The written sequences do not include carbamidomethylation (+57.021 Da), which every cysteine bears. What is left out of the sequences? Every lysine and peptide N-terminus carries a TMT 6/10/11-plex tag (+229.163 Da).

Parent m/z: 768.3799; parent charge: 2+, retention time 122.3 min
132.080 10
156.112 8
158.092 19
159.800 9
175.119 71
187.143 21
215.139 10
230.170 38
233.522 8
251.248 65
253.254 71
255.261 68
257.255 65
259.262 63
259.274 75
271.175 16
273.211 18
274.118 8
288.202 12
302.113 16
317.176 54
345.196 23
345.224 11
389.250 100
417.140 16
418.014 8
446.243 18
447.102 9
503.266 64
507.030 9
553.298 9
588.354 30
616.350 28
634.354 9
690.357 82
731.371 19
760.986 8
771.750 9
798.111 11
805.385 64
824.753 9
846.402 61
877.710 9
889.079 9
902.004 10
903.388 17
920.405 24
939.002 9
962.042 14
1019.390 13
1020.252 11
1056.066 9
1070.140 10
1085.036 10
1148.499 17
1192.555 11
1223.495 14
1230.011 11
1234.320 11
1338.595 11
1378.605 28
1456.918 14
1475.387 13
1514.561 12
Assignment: DTGIN(deam)DWDTLR, secure, 99%
Mods: deamidation on N5; Calculated mass: 1534.7466 Da; Mass error: -0.9 ppm; Cleavages seen: 9 of 10; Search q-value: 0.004; Organism: Mytilus galloprovincialis; Measured neutral mass: 1534.745 Da; Stretches of unproven order: W7-D8
Peak annotations: 158.092 [y1-NH3+] | 175.119 [y1+] | 230.170 [cleaved tag] | 271.175 [y2-NH3+] | 288.202 [y2+] | 345.196 [b1+] | 389.250 [y3+] | 417.140 [int. N(deam)DW] | 446.243 [b2+] | 503.266 [b3+] | 588.354 [a4+] | 616.350 [b4+] | 690.357 [y5+] | 731.371 [b5+] | 805.385 [y6+] | 846.402 [b6+] | 903.388 [y7-NH3+] | 920.405 [y7+]

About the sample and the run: The origin of the sample is Mytilus galloprovincialis. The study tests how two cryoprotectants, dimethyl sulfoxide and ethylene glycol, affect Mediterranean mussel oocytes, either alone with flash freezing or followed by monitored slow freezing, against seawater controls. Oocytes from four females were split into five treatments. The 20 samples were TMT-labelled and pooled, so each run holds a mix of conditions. Recorded for this sample: material: oocytes; multiplexed conditions: seawater control, DMSO 1.5 M, ethylene glycol 1.5 M, each cryoprotectant with flash freezing or monitored slow freezing; fraction: 1. Cleavage enzyme: trypsin. The instrument used was LTQ Orbitrap Elite.